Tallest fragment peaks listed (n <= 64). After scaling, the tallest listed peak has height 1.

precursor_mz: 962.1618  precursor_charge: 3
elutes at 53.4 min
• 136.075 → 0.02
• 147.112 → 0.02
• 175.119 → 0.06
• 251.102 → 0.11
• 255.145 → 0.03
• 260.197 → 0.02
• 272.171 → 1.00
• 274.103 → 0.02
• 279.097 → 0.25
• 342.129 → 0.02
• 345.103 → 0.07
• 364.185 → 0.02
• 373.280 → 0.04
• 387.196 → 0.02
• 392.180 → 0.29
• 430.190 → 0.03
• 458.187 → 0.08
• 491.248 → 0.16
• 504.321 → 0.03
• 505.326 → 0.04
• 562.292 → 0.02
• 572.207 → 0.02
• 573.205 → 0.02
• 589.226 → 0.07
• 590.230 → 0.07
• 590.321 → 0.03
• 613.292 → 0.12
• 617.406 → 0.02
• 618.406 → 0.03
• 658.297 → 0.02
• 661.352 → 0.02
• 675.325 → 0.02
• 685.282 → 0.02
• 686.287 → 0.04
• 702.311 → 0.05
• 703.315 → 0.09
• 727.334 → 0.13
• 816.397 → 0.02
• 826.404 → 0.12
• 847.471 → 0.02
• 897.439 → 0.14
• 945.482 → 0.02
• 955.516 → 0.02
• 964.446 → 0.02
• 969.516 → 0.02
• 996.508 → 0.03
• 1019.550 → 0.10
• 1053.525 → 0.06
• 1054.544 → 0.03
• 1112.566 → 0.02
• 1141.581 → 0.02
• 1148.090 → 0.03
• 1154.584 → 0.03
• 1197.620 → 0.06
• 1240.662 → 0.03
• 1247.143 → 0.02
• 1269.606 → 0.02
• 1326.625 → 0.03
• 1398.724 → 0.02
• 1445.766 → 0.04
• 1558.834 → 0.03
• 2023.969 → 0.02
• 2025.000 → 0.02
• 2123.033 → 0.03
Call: DYLVVATTRPETVLGDTGVAVNPEDPR
Reliability: confident, 99%
Mods: none
Elemental formula: C125H202N34O44
Theoretical neutral mass: 2883.4614 Da
Mass error: +0.7 ppm
Matched intensity: 73%
Cleavages seen: 19 of 26
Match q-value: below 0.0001
Stretches of unproven order: D1-Y2, T7-R9, P10-V13, P23-E24
Fragment annotation:
y1 175.119
y2 272.171
y3 387.196
y5 613.292
y6 727.334
y7 826.404
y8 897.439
y9 996.508
y10 1053.525
y11 1154.584
y12 1269.606
y13 1326.625
y21^2 1112.566
y22^2 1148.090
y23^2 1197.620
y24^2 1247.143
b2 279.097
b3 392.180
b4 491.248
b5 590.321
b6 661.352
b9 1019.550
b13 1445.766
b14 1558.834
y2-NH3 255.145
a2 251.102
a3 364.185
int. GDT 274.103
int. PED 342.129
immonium Y 136.075

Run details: Digested with trypsin. Which instrument and fragmentation? Q Exactive and HCD.